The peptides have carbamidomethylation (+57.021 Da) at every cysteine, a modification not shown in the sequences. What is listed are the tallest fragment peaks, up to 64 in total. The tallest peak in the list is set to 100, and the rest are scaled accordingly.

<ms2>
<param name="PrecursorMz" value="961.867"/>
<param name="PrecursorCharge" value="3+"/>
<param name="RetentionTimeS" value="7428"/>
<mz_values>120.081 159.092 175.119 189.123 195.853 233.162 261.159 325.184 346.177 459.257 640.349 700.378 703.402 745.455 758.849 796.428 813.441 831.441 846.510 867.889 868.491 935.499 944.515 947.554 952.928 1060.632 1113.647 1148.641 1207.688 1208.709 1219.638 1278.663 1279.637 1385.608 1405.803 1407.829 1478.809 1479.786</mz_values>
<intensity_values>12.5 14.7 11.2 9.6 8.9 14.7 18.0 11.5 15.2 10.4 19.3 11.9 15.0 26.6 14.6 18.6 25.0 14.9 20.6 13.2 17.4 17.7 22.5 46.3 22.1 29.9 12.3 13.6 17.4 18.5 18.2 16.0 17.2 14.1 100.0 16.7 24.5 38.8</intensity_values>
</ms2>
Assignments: {"175.119": "y1 +R", "745.455": "y7", "846.510": "y8 +T", "947.554": "y9 +T", "1060.632": "y10 +L", "1207.688": "y11 +F", "1405.803": "y13 +PT", "703.402": "y13 2+", "261.159": "b2 +IF", "868.491": "b8", "1278.663": "b12", "1478.809": "b14 +VT", "459.257": "y4-NH3", "233.162": "a2", "346.177": "internal PTF", "120.081": "imm(F)"}
Possible peptides: {"IFGPPVKEPPTDVTPTFLTTGVLSTLR": "fairly high"}
Theoretical neutral mass: 2882.5793 Da | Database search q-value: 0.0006 | Species: Homo sapiens | Neutral mass: 2882.579 Da | Specificity: one end was not made by the enzyme | Residues whose order the peaks leave open: I1-F2, G3-E8, P9-D12, V13-T14, P15-T16, G21-L26

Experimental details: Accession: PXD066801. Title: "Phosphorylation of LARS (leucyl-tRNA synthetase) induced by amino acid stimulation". The sample comes from Homo sapiens. The study asks which post-translational modifications leucyl-tRNA synthetase (LARS) acquires when cells are stimulated with amino acids, linked to its lysosomal, mTORC1-activating role. FLAG-tagged LARS expressed in HEK293T cells was affinity-purified after 24 h amino acid starvation or after 1 h amino acid restimulation, and the LARS gel band was analysed for phosphorylation. Conditions of this sample: strain: HEK293T; material: cells; genotype: overexpression of FLAG-tagged LARS; extract: anti-FLAG affinity purification, in-gel digest of LARS band. For digestion, trypsin was used. Acquisition instrument: Orbitrap Eclipse.